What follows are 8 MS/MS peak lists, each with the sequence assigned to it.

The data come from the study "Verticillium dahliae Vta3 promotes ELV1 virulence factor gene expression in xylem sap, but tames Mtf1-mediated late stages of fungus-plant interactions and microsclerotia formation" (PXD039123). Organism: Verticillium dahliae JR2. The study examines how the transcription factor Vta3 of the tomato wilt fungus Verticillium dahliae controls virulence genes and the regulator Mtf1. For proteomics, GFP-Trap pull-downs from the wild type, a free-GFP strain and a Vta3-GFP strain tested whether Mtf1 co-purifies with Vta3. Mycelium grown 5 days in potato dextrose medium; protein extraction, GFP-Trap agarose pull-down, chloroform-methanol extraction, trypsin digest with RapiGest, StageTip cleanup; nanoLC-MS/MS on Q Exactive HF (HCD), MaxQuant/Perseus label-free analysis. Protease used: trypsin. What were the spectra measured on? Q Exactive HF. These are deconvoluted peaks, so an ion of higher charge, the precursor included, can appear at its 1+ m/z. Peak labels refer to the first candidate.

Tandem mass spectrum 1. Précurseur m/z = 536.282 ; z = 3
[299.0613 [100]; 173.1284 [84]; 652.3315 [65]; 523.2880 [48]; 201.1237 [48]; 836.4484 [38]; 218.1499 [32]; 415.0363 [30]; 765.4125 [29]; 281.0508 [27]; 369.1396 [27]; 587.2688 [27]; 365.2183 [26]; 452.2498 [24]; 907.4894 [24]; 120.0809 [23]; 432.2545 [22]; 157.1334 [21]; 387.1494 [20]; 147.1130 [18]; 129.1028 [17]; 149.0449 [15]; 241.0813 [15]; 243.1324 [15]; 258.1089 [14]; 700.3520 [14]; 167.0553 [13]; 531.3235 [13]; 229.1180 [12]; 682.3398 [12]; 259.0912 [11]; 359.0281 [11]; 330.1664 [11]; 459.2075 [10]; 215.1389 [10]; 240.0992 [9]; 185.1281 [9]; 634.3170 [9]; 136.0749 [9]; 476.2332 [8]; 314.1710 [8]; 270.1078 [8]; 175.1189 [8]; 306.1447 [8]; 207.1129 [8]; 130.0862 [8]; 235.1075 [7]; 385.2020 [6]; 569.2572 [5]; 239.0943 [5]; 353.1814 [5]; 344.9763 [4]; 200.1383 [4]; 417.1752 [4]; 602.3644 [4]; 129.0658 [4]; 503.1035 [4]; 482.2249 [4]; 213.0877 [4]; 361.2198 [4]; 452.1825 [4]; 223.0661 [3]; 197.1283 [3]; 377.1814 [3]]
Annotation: 147.1130: y1 +K; 218.1499: y2 +A; 365.2183: y3 +F; 452.2498: y4 +S; 523.2880: y5 +A; 652.3315: y6 +E; 765.4125: y7 +L; 836.4484: y8 +A; 907.4894: y9 +A; 201.1237: b2 +TV; 330.1664: b3 +E; 459.2075: b4 +E; 587.2688: b5 +Q; 700.3520: b6 +L; 129.1028: y1-H2O; 130.0862: y1-NH3; 200.1383: y2-H2O; 634.3170: y6-H2O; 569.2572: b5-H2O; 682.3398: b6-H2O; 173.1284: a2; 157.1334: int(LA-CO); 185.1281: int(LA); 207.1129: int(SF-CO); 215.1389: int(LE-CO); 229.1180: int(VE); 235.1075: int(SF); 240.0992: int(EQ-H2O); 241.0813: int(EE-H2O); 243.1324: int(LE); 258.1089: int(EQ); 259.0912: int(EE); 306.1447: int(ASF); 314.1710: int(ALE); 369.1396: int(EEQ-H2O); 377.1814: int(ASFA); 387.1494: int(EEQ); 120.0809: immonium F
Best hit: TVEEQLAALEASFAK (prob. 0.99)
Matched intensity: 71%; Observed mass: 1605.824 Da; Stretches of unproven order: T1-V2

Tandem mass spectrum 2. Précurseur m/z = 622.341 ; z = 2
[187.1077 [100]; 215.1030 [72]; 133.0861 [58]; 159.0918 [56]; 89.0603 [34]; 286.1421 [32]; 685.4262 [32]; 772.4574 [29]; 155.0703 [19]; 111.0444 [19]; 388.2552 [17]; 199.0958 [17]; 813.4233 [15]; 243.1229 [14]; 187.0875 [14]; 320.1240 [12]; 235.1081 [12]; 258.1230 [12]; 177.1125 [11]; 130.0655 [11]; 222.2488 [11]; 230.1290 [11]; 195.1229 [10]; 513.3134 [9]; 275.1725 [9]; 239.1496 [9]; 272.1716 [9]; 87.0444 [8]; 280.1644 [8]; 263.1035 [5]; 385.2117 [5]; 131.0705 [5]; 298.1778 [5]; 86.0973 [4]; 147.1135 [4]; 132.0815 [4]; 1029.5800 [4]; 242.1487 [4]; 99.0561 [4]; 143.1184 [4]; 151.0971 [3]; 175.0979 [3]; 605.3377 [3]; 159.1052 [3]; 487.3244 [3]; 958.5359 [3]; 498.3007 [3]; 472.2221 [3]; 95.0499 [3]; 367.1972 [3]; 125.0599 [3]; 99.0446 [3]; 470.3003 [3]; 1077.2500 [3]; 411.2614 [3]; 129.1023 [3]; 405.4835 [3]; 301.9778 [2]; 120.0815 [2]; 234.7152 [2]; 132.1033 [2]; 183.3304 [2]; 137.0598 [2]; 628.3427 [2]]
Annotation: 147.1135: y1 +K; 275.1725: y2 +Q; 388.2552: y3 +L; 487.3244: y4 +V; 685.4262: y6 +PT; 772.4574: y7 +S; 958.5359: y8 +W; 1029.5800: y9 +A; 215.1030: b2 +DV; 286.1421: b3 +A; 472.2221: b4 +W; 129.1023: y1-H2O; 470.3003: y4-NH3; 187.1077: a2; 230.1290: int(AW-CO); 242.1487: int(LQ); 258.1230: int(AW); 280.1644: int(PTV-H2O); 298.1778: int(PTV); 385.2117: int(SPTV); 411.2614: int(PTVL); 86.0973: immonium L/I; 159.0918: immonium W
Best hit: DVAWSPTVLQK (prob. 0.99)
Matched intensity: 54%; Protein: Protein transport protein SEC13 (BJF96_g3042, A0A2J8EPU7); Organism: Verticillium dahliae; Observed mass: 1242.667 Da; Stretches of unproven order: D1-V2, P6-T7

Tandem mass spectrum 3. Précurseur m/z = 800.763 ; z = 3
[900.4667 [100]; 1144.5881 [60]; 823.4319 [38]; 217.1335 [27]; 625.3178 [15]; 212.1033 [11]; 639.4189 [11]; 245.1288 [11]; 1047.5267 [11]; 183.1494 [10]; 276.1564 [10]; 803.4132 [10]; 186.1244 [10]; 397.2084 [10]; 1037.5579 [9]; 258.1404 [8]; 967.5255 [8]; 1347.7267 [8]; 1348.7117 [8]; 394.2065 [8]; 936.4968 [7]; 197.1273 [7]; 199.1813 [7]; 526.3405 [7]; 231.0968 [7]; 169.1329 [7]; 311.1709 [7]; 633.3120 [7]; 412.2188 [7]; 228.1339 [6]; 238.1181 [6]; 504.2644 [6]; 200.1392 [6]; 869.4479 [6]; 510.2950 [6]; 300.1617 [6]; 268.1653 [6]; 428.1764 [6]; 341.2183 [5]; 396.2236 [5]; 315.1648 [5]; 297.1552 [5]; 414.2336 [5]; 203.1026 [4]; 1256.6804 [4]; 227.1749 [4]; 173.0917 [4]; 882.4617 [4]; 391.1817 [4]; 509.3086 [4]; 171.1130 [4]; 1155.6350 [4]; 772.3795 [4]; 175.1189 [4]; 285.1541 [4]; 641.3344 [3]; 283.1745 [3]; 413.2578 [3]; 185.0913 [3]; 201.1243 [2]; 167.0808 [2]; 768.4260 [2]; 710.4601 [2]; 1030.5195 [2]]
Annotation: 276.1564: y2 +EK; 391.1817: y3 +D; 504.2644: y4 +I; 633.3120: y5 +E; 803.4132: y7 +GL; 900.4667: y8 +P; 1047.5267: y9 +F; 1144.5881: y10 +P; 186.1244: b2 +GK; 300.1617: b3 +N; 413.2578: b4 +I; 526.3405: b5 +L; 639.4189: b6 +I; 710.4601: b7 +A; 1155.6350: b12; 1256.6804: b13 +T; 258.1404: y2-H2O; 882.4617: y8-H2O; 1030.5195: y9-NH3; 396.2236: b4-NH3; 509.3086: b5-NH3; 171.1130: int(GL); 173.0917: int(AT); 199.1813: int(IL-CO); 200.1392: int(NI-CO); 217.1335: int(PF-CO); 227.1749: int(IL); 228.1339: int(NI); 245.1288: int(PF); 268.1653: int(PGL); 341.2183: int(NIL); 397.2084: int(PGLE); 510.2950: int(PGLEI); 625.3178: int(PGLEID)
Best hit: GKNILIATGSEATPFPGLEIDEK (prob. 0.99)
Matched intensity: 65%; Protein: Dihydrolipoyl dehydrogenase (BJF96_g10033, A0A2J8D0L6); Organism: Verticillium dahliae; Observed mass: 2399.267 Da; Stretches of unproven order: G1-K2, T8-A12, G17-L18, E22-K23

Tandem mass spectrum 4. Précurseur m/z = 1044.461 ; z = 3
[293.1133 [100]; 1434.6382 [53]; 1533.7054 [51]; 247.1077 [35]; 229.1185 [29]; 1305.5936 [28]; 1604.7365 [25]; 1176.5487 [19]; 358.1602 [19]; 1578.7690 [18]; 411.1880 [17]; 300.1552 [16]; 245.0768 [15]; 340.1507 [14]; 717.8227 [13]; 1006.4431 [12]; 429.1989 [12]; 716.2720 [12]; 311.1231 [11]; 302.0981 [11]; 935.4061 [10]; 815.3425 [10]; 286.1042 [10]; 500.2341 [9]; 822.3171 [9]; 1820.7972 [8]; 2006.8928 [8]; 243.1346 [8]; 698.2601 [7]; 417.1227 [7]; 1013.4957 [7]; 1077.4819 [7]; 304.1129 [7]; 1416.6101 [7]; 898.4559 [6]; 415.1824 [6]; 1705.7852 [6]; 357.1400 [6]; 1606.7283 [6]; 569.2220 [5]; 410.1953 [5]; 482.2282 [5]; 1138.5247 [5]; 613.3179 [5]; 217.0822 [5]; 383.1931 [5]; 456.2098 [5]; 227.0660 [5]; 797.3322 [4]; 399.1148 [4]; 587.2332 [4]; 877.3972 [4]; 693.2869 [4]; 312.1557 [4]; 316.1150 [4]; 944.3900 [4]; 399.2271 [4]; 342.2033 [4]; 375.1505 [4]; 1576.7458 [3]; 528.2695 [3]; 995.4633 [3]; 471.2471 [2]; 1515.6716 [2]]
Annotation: 311.1231: y2 +EY; 410.1953: y3 +V; 245.0768: b2 +ED; 358.1602: b3 +L; 429.1989: b4 +A; 500.2341: b5 +A; 613.3179: b6 +L; 898.4559: b8 +ER; 1013.4957: b9 +D; 1176.5487: b10 +Y; 1305.5936: b11 +E; 1434.6382: b12 +E; 717.8227: b12++; 1533.7054: b13 +V; 1604.7365: b14 +A; 1705.7852: b15 +T; 1820.7972: b16 +D; 2006.8928: b18 +SV; 293.1133: y2-H2O; 935.4061: y8-H2O; 227.0660: b2-H2O; 340.1507: b3-H2O; 411.1880: b4-H2O; 482.2282: b5-H2O; 1416.6101: b12-H2O; 217.0822: a2; 1576.7458: a14; 229.1185: int(DL); 243.1346: int(LE); 286.1042: int(TDS-H2O); 300.1552: int(DLA); 302.0981: int(DEG); 304.1129: int(TDS); 342.2033: int(LEV); 375.1505: int(ATDS); 415.1824: int(DEGL); 417.1227: int(GDDE); 471.2471: int(LEVE)
Best hit: EDLAALERDYEEVATDSVGDDEGLEVEY (prob. 0.99)
Matched intensity: 75%; Protein: Tubulin alpha chain (BJF96_g4905, A0A444SAD9); Organism: Verticillium dahliae; Observed mass: 3130.361 Da; Stretches of unproven order: E1-D2, E7-R8, S17-V18, G19-E25, E27-Y28

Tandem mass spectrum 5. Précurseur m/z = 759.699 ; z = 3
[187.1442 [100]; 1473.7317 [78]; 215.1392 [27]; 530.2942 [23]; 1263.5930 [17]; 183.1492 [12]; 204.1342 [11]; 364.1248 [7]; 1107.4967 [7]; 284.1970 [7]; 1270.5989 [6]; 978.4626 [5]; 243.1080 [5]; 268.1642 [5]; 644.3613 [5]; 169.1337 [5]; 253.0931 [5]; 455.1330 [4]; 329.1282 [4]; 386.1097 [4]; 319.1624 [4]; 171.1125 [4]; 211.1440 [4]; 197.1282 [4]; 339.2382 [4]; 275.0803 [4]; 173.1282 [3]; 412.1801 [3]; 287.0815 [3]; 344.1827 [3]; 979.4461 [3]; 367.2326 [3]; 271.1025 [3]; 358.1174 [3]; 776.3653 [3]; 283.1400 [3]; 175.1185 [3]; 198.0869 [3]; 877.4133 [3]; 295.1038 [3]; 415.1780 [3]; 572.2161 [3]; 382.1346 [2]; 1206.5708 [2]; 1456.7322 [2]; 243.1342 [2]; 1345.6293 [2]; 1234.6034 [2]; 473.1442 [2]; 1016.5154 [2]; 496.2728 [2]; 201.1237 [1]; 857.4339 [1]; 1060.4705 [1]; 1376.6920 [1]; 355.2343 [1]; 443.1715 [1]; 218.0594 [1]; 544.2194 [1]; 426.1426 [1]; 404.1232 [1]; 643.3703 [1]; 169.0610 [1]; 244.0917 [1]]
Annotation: 204.1342: y2 +GK; 319.1624: y3 +D; 776.3653: y6 +WRD; 877.4133: y7 +T; 978.4626: y8 +T; 1107.4967: y9 +E; 1206.5708: y10 +V; 1263.5930: y11 +G; 1376.6920: y12 +I; 1473.7317: y13 +P; 215.1392: b2 +TL; 344.1827: b3 +E; 197.1282: b2-H2O; 187.1442: a2; 171.1125: int(IG); 183.1492: int(PI-CO); 211.1440: int(PI); 218.0594: int(GC[Carbamidomethyl]); 243.1342: int(LE); 244.0917: int(EGG); 268.1642: int(PIG); 275.0803: int(GGC[Carbamidomethyl]); 367.2326: int(VPIG); 404.1232: int(EGGC[Carbamidomethyl]); 496.2728: int(PIGVE)
Best hit: TLEGGC[Carbamidomethyl]SVPIGVETTWRDDGK (prob. 0.99)
Matched intensity: 69%; Protein: Porphobilinogen deaminase (BJF96_g6748, A0A2J8BZ59); Organism: Verticillium dahliae; Observed mass: 2276.075 Da; Stretches of unproven order: T1-L2, G4-V8, W16-D18, G20-K21

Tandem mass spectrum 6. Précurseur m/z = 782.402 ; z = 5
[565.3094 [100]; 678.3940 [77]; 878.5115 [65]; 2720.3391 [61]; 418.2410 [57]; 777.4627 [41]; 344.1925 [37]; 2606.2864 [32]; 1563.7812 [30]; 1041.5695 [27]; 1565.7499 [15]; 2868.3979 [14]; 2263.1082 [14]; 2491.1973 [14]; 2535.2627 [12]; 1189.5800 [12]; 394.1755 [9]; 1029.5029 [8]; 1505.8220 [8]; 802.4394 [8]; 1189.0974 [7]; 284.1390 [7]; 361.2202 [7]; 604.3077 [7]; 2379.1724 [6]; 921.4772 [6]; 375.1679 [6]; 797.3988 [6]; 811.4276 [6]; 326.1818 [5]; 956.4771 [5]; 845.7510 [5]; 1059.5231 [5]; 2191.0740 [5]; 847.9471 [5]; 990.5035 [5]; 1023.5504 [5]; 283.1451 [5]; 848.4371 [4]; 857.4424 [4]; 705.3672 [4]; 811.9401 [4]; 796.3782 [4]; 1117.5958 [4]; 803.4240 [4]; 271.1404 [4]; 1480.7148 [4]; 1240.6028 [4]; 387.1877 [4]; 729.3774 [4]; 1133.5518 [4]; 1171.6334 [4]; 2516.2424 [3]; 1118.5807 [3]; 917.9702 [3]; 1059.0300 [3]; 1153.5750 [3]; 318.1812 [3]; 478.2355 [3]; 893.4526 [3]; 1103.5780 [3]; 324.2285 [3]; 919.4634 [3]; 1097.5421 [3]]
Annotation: 361.2202: y3 +VSR; 418.2410: y4 +G; 565.3094: y5 +F; 678.3940: y6 +L; 777.4627: y7 +V; 878.5115: y8 +T; 1041.5695: y9 +Y; 344.1925: b3 +TKN; 604.3077: b5 +PY; 1029.5029: b9; 1480.7148: b14; 797.3988: b15++ +L; 917.9702: b17++ +LQ; 2535.2627: b23; 845.7510: b23+++; 2606.2864: b24 +A; 2720.3391: b25 +N; 956.4771: b26+++ +F; 1023.5504: y9-H2O; 326.1818: b3-H2O; 1059.0300: b19-H2O++; 1059.5231: b19-NH3++; 318.1812: int(LFG); 375.1679: int(NPY)
Best hit: TKNPYPNVDAHSGVLLQHYGLTEANFYTVLFGVSR (prob. 0.90)
Matched intensity: 69%; Protein: Citrate synthase (BJF96_g5019, A0A2J8E507); Organism: Verticillium dahliae; Observed mass: 3906.974 Da; Stretches of unproven order: T1-N3, P4-Y5, P6-D9, A10-V14, L16-Q17, H18-E23, V33-R35

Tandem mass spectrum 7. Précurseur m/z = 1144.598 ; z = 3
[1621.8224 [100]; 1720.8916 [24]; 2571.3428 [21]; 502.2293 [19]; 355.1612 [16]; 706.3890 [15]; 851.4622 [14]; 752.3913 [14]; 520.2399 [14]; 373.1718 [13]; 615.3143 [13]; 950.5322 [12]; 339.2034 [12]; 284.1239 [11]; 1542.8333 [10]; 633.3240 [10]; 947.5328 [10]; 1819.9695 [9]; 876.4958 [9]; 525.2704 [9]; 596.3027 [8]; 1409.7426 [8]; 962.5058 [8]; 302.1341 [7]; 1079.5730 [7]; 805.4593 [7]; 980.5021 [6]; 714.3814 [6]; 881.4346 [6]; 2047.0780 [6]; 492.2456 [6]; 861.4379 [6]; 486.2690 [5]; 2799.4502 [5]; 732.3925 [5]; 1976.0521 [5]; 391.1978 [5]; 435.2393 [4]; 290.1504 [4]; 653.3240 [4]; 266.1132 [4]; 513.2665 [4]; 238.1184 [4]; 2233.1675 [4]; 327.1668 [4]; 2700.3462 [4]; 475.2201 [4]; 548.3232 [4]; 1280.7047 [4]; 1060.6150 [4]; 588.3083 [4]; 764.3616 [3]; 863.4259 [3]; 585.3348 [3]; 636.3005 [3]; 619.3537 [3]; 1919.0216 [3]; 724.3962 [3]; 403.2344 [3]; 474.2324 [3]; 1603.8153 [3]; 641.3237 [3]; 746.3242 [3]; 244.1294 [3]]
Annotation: 435.2393: y3 +C[Carbamidomethyl]KK; 548.3232: y4 +L; 619.3537: y5 +A; 706.3890: y6 +S; 805.4593: y7 +V; 403.2344: y7++; 876.4958: y8 +A; 947.5328: y9 +A; 1060.6150: y10 +L; 1280.7047: y12 +GY; 1409.7426: y13 +E; 1621.8224: y15 +PD; 1720.8916: y16 +V; 1819.9695: y17 +V; 1919.0216: y18 +V; 1976.0521: y19 +G; 2047.0780: y20 +A; 2233.1675: y22 +GE; 2571.3428: y25 +PIQ; 2799.4502: y27 +VE; 302.1341: b3 +ETA; 373.1718: b4 +A; 520.2399: b5 +F; 633.3240: b6 +I; 732.3925: b7 +V; 861.4379: b8 +E; 1603.8153: y15-H2O; 1079.5730: y21-H2O++; 284.1239: b3-H2O; 355.1612: b4-H2O; 502.2293: b5-H2O; 615.3143: b6-H2O; 714.3814: b7-H2O; 492.2456: a5; 244.1294: int(TAA); 290.1504: int(AAF); 339.2034: int(PIQ); 391.1978: int(TAAF); 596.3027: int(PIQGEA)
Best hit: ETAAFIVEPIQGEAGVVVPDEGYLAAVSALC[Carbamidomethyl]KK (prob. 0.99)
Matched intensity: 74%; Protein: Ornithine aminotransferase (BJF96_g1823, A0A2J8F4Y4); Organism: Verticillium dahliae; Observed mass: 3430.772 Da; Stretches of unproven order: E1-A3, P9-Q11, G12-E13, P19-D20, G22-Y23, C31-K33

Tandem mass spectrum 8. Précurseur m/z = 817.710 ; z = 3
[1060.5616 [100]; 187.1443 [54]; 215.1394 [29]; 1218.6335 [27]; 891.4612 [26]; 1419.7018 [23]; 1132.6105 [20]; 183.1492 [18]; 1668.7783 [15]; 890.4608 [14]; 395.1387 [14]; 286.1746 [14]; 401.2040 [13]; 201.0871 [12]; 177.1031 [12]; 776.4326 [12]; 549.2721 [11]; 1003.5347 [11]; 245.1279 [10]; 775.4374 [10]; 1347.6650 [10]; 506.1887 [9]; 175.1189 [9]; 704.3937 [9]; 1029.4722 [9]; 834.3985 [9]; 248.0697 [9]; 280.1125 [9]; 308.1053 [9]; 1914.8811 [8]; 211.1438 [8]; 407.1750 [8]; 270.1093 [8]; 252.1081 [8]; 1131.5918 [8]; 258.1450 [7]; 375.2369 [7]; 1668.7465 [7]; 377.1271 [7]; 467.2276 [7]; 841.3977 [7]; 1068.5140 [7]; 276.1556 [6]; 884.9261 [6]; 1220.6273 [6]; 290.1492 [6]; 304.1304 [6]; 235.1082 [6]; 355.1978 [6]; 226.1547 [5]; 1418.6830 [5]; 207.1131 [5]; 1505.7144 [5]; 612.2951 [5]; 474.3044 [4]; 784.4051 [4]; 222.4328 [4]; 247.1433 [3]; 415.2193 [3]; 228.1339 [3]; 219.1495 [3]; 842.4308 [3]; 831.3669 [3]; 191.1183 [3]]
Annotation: 276.1556: y2 +EK; 549.2721: y4 +C[Carbamidomethyl]I; 834.3985: y7 +GID; 1418.6830: y12; 1505.7144: y13 +S; 1668.7783: y14 +Y; 290.1492: b3 +AAF; 258.1450: y2-H2O; 1029.4722: y17-NH3++
Best hit: AAFSC[Carbamidomethyl]FVYSTEEPKGIDC[Carbamidomethyl]IEK (prob. 0.90)
Matched intensity: 10%; Protein: Mitochondrial intermembrane space import and assembly protein 40 (BJF96_g5600, A0A2J8CX10); Organism: Verticillium dahliae; Observed mass: 2450.108 Da; Stretches of unproven order: A1-F3, S4-V7, T10-K14, G15-D17, C18-I19, E20-K21